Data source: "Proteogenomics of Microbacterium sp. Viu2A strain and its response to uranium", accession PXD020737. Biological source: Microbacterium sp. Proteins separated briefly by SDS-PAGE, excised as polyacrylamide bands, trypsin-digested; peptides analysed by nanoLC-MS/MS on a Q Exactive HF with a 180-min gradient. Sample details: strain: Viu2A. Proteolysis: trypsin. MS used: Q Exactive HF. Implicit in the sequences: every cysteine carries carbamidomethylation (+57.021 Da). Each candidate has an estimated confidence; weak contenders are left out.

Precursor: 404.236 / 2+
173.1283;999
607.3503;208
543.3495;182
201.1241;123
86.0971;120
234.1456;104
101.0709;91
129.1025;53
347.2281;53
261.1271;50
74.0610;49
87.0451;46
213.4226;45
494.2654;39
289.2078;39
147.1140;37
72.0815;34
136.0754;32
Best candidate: TVLM(+15.99)LSK - 0.99
Mods: oxidation on M4 | Chemical formula: C35H66N8O11S | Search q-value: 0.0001
Matched peaks: 147.1140 = y1; 234.1456 = y2; 347.2281 = y3; 494.2654 = y4; 607.3503 = y5; 201.1241 = b2; 129.1025 = y1-H2O; 543.3495 = y5-CH4SO; 74.0610 = a1; 173.1283 = a2; 261.1271 = int. LM(+15.99); 72.0815 = imm. V; 86.0971 = imm. L/I